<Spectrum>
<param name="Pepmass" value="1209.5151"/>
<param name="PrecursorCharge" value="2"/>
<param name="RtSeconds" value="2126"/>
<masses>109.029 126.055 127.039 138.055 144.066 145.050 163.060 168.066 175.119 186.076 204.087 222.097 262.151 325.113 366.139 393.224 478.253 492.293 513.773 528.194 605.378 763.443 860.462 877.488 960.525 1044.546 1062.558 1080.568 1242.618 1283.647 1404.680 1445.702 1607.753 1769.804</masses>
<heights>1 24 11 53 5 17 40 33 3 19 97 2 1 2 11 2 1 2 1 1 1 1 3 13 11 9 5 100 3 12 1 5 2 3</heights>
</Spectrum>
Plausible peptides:
1. N[+1540.5285]GTLVAFR	0.90
Precursor mass error: +2.2 ppm; Bonds covered: 5 of 7; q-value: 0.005; Protein: SMB domain-containing protein (F6VTD3); Observed mass: 2417.016 Da; Order not shown by the fragments: G2-T3, A6-F7
Fragment ions: y1 175.119 | y3 393.224 | y4 492.293 | y5 605.378 | y7 763.443 | HexNAc fragment oxonium 138.055 | HexNAc fragment oxonium 144.066 | HexNAc-2H2O oxonium 168.066 | HexNAc-H2O oxonium 186.076 | HexNAc oxonium 204.087 | HexHexNAc oxonium 366.139 | Hex2HexNAc oxonium 528.194 | Y0 877.488 | Y1 1080.568 | Y2 1283.647 | Y3 1445.702 | Y4 1607.753 | Y5 1769.804

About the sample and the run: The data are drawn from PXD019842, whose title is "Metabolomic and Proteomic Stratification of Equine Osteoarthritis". Sample: Equus caballus. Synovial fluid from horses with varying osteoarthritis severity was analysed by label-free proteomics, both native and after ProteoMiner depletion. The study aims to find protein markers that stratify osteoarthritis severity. Sample details: material: synovial fluid; extract: ProteoMiner depleted. Proteolytic enzyme: trypsin. Spectra from Q Exactive.